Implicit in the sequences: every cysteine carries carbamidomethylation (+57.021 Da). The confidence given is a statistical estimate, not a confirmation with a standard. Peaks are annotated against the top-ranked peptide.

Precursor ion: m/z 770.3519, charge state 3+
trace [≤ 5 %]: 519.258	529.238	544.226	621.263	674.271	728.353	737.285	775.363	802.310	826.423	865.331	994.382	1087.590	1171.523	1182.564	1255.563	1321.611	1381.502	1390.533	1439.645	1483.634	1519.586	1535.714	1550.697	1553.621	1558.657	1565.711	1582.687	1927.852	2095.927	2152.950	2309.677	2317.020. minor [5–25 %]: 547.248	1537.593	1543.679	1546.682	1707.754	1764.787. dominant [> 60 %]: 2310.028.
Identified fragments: y7 at 826.423, y10 +PCV at 1182.564, y13 +TDC at 1558.657, b12 at 1483.634, b13 +V at 1582.687, y12-H2O at 1439.645
Call: LQKHEDTDCPCVVVSCPHK - possible
Neutral mass: 2308.034 Da

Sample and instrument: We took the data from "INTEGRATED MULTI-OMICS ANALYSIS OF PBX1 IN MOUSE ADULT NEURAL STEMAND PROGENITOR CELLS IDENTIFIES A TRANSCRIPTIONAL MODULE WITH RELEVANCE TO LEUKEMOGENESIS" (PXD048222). Derived from Mus musculus. The study examines how the transcription factor PBX1 acts in adult mouse neurogenesis, combining ChIP-seq, ATAC-seq, RNA-seq and spatial transcriptomics. Mass spectrometry was used to validate predicted PBX1 interaction partners, such as the class I bHLH proteins TCF3, TCF4 and TCF12, in adult neural stem and progenitor cells. The proteins were cleaved with trypsin. The instrument was timsTOF Pro 2. The software merged each recognised isotope cluster into one peak at charge 1.